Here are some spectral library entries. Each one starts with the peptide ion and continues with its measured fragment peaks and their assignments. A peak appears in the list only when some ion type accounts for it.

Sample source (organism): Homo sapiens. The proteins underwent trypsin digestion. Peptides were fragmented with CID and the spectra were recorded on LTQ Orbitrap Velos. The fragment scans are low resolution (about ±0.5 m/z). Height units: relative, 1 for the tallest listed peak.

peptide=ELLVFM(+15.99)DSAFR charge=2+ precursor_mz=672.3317
pic 243.22 intensité 0.05 "b2"
pic 338.26 intensité 0.12 "b3-H2O"
pic 356.31 intensité 0.09 "b3"
pic 393.25 intensité 0.07 "y3"
pic 437.34 intensité 0.14 "b4-H2O"
pic 445.42 intensité 0.06 "y7^2+"
pic 455.30 intensité 0.05 "b4"
pic 480.36 intensité 0.06 "y4"
pic 551.51 intensité 0.25 "y9^2+"
pic 584.51 intensité 0.04 "b5-H2O"
pic 595.29 intensité 0.13 "y5"
pic 602.44 intensité 0.04 "b5"
pic 731.47 intensité 0.06 "b6-H2O"
pic 732.62 intensité 0.03 "b6-H2O isotope"
pic 742.43 intensité 0.25 "y6"
pic 743.57 intensité 0.08 "y6 isotope"
pic 889.49 intensité 1.00 "y7"
pic 890.52 intensité 0.37 "y7 isotope"
pic 933.57 intensité 0.04 "b8-H2O"
pic 934.76 intensité 0.03 "b8-H2O isotope"
pic 988.55 intensité 0.33 "y8"
pic 989.69 intensité 0.12 "y8 isotope"
pic 1101.67 intensité 0.08 "y9"
pic 1169.77 intensité 0.03 "b10"
Confidence in the match: 0.99

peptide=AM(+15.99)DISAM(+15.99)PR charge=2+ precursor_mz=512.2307
pic 175.16 intensité 0.09 "y1"
pic 218.93 intensité 0.09 "b2"
pic 272.16 intensité 0.21 "y2"
pic 334.08 intensité 0.29 "b3"
pic 419.10 intensité 0.35 "y3"
pic 447.32 intensité 0.38 "b4"
pic 448.33 intensité 0.10 "b4 isotope"
pic 490.43 intensité 0.53 "y4"
pic 502.96 intensité 0.75 "precursor-H2O^2+"
pic 577.26 intensité 1.00 "y5"
pic 690.44 intensité 0.22 "y6"
pic 752.36 intensité 0.12 "b7"
pic 805.40 intensité 0.56 "y7"
pic 806.56 intensité 0.25 "y7 isotope"
Confidence in the match: 0.99

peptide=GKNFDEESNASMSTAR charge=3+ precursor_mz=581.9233
pic 347.32 intensité 0.22 "y3"
pic 434.21 intensité 0.90 "y4"
pic 435.25 intensité 0.28 "y4 isotope"
pic 511.40 intensité 0.19 "b9^2+"
pic 546.58 intensité 0.99 "b10^2+"
pic 562.38 intensité 0.19 "b5"
pic 563.26 intensité 0.55 "y15^3+"
pic 634.36 intensité 0.12 "y6-H2O"
pic 652.33 intensité 1.00 "y6"
pic 653.35 intensité 0.33 "y6 isotope"
pic 655.91 intensité 0.32 "b12^2+"
pic 699.36 intensité 0.14 "b13^2+"
pic 723.19 intensité 0.32 "y7 or y13^2+"
Confidence in the match: 0.99

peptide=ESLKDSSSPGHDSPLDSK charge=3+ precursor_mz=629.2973
pic 234.16 intensité 0.25 "y2"
pic 526.94 intensité 0.29 "y10^2+"
pic 620.73 intensité 0.48 "b12^2+"
pic 623.48 intensité 0.23 "precursor-H2O^3+"
pic 642.34 intensité 0.10 "b6-H2O"
pic 646.33 intensité 0.20 "y6"
pic 657.41 intensité 0.12 "y13^2+"
pic 714.80 intensité 0.25 "y14^2+"
pic 761.42 intensité 0.23 "y7"
pic 818.11 intensité 1.00 "b16-H2O^2+"
pic 826.92 intensité 0.53 "b16^2+"
pic 835.37 intensité 0.19 "y16^2+"
Confidence in the match: 0.99